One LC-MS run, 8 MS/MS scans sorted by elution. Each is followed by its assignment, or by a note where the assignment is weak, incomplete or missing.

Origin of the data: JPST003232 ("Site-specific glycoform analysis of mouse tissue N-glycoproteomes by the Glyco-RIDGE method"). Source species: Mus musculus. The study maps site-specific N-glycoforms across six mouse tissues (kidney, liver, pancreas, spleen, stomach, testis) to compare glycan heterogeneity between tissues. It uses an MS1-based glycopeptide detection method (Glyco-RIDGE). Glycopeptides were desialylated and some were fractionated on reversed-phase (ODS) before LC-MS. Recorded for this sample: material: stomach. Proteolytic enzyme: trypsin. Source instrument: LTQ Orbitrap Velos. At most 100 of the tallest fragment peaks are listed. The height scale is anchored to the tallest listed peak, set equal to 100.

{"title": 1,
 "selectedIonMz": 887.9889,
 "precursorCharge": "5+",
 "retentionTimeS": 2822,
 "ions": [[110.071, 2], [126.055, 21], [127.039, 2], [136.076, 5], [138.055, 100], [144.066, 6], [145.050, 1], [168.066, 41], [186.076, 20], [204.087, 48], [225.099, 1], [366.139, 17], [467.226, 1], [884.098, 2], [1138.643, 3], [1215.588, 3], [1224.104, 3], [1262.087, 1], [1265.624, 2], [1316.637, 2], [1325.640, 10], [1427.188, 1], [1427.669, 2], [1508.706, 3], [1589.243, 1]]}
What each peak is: no assignments
Putative peptide: unidentified

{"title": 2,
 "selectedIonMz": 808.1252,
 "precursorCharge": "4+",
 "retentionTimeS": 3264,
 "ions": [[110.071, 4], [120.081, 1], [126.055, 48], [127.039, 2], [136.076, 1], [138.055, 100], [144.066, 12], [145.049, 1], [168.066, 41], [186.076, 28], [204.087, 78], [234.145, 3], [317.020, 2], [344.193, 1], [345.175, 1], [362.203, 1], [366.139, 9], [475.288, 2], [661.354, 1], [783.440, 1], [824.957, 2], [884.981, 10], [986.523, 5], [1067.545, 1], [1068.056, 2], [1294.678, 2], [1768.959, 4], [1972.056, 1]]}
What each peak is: 234.145 [y2], 362.203 [y3], 475.288 [y4], 661.354 [y6], 344.193 [y3-H2O], 345.175 [y3-NH3], 138.055 [ox HexNAc fragment], 144.066 [ox HexNAc fragment], 168.066 [ox HexNAc-2H2O], 186.076 [ox HexNAc-H2O], 204.087 [ox HexNAc], 366.139 [ox HexHexNAc], 783.440 [Y0 2+], 884.981 [Y1 2+], 986.523 [Y2 2+], 1067.545 [Y3 2+], 1768.959 [Y1], 1972.056 [Y2], 110.071 [imm H], 1068.056 [Y3 2+ iso1]
Putative peptide: LHRLN(HexNAc5Hex4)ASIADLQSK 0.90
Precursor mass error: -1.5 ppm | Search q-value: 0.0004

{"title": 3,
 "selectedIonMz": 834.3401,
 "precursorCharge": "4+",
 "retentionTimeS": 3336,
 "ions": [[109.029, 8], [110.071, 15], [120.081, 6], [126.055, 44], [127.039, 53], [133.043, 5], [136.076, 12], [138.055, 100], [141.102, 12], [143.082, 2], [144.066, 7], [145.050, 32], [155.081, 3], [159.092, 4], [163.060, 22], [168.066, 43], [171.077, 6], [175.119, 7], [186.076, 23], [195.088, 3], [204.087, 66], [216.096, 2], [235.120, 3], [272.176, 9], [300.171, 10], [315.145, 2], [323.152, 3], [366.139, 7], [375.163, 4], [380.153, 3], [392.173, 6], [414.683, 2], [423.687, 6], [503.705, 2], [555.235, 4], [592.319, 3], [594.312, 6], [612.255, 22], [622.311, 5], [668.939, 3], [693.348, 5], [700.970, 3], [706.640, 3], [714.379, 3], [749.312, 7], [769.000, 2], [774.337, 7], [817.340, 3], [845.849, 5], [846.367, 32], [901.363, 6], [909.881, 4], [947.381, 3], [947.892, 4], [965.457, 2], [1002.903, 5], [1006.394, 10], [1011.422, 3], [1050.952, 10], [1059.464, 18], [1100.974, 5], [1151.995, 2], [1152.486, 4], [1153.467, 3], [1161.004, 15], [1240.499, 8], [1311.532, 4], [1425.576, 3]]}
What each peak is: 175.119 [y1], 392.173 [y3], 555.235 [y4], 612.255 [y5], 749.312 [y6], 375.163 [y6 2+], 846.367 [y7], 423.687 [y7 2+], 1006.394 [y8], 503.705 [y8 2+], 1153.467 [y9], 1240.499 [y10], 1311.532 [y11], 1425.576 [y12], 817.340 [y14 2+], 845.849 [y15 2+], 909.881 [y16 2+], 300.171 [b2], 622.311 [b5], 693.348 [b6], 965.457 [b9], 901.363 [y16-NH3 2+], 272.176 [a2], 594.312 [a5], 138.055 [ox HexNAc fragment], 144.066 [ox HexNAc fragment], 168.066 [ox HexNAc-2H2O], 186.076 [ox HexNAc-H2O], 204.087 [ox HexNAc], 366.139 [ox HexHexNAc], 706.640 [Y0 3+], 774.337 [Y1 3+], 1059.464 [Y0 2+], 1161.004 [Y1 2+], 195.088 [int(GH)], 235.120 [int(PH)], 315.145 [int(WQ)], 110.071 [imm H], 120.081 [imm F], 133.043 [imm C(cam)], 136.076 [imm Y], 159.092 [imm W]
Putative peptide: IWQGHAN(HexNAc2Hex5)ASFC(cam)PHGYGC(cam)R 0.90
Precursor mass error: -0.7 ppm | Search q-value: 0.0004 | Organism: Mus musculus

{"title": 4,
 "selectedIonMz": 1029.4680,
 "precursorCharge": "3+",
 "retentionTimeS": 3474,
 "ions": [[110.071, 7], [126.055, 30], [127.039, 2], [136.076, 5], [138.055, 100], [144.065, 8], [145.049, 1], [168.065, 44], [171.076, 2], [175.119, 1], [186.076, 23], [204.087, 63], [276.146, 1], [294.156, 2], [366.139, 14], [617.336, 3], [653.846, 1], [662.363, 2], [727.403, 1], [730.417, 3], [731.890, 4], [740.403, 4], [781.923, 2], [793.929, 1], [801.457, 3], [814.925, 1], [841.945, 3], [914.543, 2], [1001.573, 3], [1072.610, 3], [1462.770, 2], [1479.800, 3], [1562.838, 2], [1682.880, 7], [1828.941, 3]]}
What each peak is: 175.119 [y1], 617.336 [y6], 730.417 [y7], 801.457 [y8], 914.543 [y9], 1001.573 [y10], 1072.610 [y11], 662.363 [y13 2+], 294.156 [b3], 653.846 [y13-NH3 2+], 276.146 [b3-H2O], 138.055 [ox HexNAc fragment], 144.065 [ox HexNAc fragment], 168.065 [ox HexNAc-2H2O], 186.076 [ox HexNAc-H2O], 204.087 [ox HexNAc], 366.139 [ox HexHexNAc], 740.403 [Y0 2+], 841.945 [Y1 2+], 1479.800 [Y0], 1682.880 [Y1], 1828.941 [Y1+Fuc], 110.071 [imm H]
Putative peptide: GVHN(HexNAc4Hex4Fuc1)ASLALSANIGR 0.90
Precursor mass error: +0.0 ppm | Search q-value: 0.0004 | Organism: Mus musculus

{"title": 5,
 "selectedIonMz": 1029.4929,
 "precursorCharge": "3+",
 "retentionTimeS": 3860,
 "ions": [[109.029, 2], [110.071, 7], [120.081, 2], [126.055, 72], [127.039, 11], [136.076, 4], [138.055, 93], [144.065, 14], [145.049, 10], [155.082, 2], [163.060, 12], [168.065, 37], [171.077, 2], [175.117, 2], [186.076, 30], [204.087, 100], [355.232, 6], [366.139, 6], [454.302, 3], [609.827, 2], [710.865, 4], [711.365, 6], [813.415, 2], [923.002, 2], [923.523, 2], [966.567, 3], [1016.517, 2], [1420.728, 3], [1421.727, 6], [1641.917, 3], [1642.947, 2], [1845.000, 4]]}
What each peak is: 813.415 [y7], 355.232 [b3], 454.302 [b4], 966.567 [b8], 138.055 [ox HexNAc fragment], 144.065 [ox HexNAc fragment], 168.065 [ox HexNAc-2H2O], 186.076 [ox HexNAc-H2O], 204.087 [ox HexNAc], 366.139 [ox HexHexNAc], 923.002 [Y1 2+], 1641.917 [Y0], 1845.000 [Y1], 110.071 [imm H], 136.076 [imm Y]
Putative peptide: LLQVVYLHSNNITK carrying about 1445 Da of N-glycan of unsettled composition 0.90

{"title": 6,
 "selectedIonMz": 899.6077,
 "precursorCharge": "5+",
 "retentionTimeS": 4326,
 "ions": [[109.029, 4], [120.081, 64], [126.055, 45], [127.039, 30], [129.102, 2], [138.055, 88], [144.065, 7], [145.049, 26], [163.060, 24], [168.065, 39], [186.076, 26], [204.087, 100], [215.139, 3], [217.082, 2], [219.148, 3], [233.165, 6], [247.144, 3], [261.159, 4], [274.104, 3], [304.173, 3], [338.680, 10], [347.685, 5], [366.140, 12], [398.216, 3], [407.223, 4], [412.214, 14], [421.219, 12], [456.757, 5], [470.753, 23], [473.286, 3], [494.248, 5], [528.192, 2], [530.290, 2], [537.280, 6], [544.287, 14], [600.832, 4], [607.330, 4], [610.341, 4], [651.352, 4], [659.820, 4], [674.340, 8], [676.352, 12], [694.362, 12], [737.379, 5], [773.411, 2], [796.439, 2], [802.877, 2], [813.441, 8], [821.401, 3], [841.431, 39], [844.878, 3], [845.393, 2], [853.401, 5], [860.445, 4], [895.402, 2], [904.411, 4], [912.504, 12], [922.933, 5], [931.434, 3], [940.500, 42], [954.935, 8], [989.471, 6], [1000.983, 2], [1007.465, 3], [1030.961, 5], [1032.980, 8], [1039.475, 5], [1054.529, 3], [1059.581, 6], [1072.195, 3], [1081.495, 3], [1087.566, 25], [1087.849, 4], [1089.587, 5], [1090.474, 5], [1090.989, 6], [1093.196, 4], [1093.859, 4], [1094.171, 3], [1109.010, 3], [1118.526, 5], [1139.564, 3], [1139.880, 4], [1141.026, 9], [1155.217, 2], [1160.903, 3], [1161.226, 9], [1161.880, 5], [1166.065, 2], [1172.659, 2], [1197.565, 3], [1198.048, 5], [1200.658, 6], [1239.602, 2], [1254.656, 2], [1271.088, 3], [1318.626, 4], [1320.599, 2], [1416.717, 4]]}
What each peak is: 537.280 [y4], 674.340 [y5], 773.411 [y6], 860.445 [y7], 989.471 [y8], 1118.526 [y9], 1318.626 [y11], 659.820 [y11 2+], 802.877 [y14 2+], 853.401 [y15 2+], 931.434 [y17 2+], 1039.475 [y19 2+], 494.248 [b4], 607.330 [b5], 304.173 [b5 2+], 694.362 [b6], 347.685 [b6 2+], 841.431 [b7], 421.219 [b7 2+], 940.500 [b8], 470.753 [b8 2+], 1087.566 [b9], 544.287 [b9 2+], 1200.658 [b10], 600.832 [b10 2+], 651.352 [b11 2+], 1416.717 [b12], 737.379 [b13 2+], 129.102 [y1-H2O], 473.286 [y4-CH4SO], 610.341 [y5-CH4SO], 796.439 [y7-CH4SO], 1054.529 [y9-CH4SO], 844.878 [y15-NH3 2+], 922.933 [y17-NH3 2+], 1030.961 [y19-NH3 2+], 676.352 [b6-H2O], 338.680 [b6-H2O 2+], 412.214 [b7-H2O 2+], 813.441 [a7], 912.504 [a8], 1172.659 [a10], 138.055 [ox HexNAc fragment], 144.065 [ox HexNAc fragment], 168.065 [ox HexNAc-2H2O], 186.076 [ox HexNAc-H2O], 204.087 [ox HexNAc], 366.140 [ox HexHexNAc], 528.192 [ox Hex2HexNAc], 1093.196 [Y0 3+], 1160.903 [Y1 3+], 215.139 [int(LT)], 217.082 [int(TD)], 219.148 [int(FV-CO)], 233.165 [int(FL-CO)], 247.144 [int(FV)], 261.159 [int(FL)], 274.104 [int(TDG)], 120.081 [imm F]
Putative peptide: RHAELSFVFLTDGVTGN(HexNAc2Hex5)DSLEESVHSM(ox)RK 0.90
Precursor mass error: -0.9 ppm | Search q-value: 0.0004 | Organism: Mus musculus

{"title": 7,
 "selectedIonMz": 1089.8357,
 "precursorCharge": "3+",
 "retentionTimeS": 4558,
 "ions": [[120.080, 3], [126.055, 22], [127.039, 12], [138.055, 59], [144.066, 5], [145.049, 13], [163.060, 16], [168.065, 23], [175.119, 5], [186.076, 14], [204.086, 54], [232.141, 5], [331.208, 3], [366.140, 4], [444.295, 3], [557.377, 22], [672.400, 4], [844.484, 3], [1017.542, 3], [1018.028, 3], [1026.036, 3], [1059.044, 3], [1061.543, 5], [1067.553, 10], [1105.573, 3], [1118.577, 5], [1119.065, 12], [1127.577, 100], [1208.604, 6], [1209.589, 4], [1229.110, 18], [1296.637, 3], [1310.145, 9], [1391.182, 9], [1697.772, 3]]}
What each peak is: 175.119 [y1], 232.141 [y2], 331.208 [y3], 444.295 [y4], 557.377 [y5], 672.400 [y6], 844.484 [y8], 1061.543 [y10], 1208.604 [y11], 138.055 [ox HexNAc fragment], 144.066 [ox HexNAc fragment], 168.065 [ox HexNAc-2H2O], 186.076 [ox HexNAc-H2O], 204.086 [ox HexNAc], 366.140 [ox HexHexNAc], 1026.036 [Y0 2+], 1127.577 [Y1 2+], 1229.110 [Y2 2+], 1310.145 [Y3 2+], 1391.182 [Y4 2+], 120.080 [imm F]
Putative peptide: RLN(HexNAc2Hex5)TTGISFGC(cam)TADLLVGR 0.90
Precursor mass error: -0.2 ppm | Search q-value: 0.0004

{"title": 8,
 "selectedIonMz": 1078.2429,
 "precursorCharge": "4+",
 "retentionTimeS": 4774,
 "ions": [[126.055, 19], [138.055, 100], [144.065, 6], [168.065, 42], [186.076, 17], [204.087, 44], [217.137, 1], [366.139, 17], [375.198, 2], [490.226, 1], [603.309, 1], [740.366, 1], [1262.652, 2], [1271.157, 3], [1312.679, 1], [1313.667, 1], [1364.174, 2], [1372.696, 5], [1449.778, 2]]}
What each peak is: 375.198 [y3], 490.226 [y4], 603.309 [y5], 740.366 [y6], 1449.778 [y12], 217.137 [a2], 138.055 [ox HexNAc fragment], 144.065 [ox HexNAc fragment], 168.065 [ox HexNAc-2H2O], 186.076 [ox HexNAc-H2O], 204.087 [ox HexNAc], 366.139 [ox HexHexNAc], 1271.157 [Y0 2+], 1372.696 [Y1 2+]
Putative peptide: MIENGSLSFLPTLRELHLDNNK with an N-glycan of about 1769 Da, composition not settled 0.90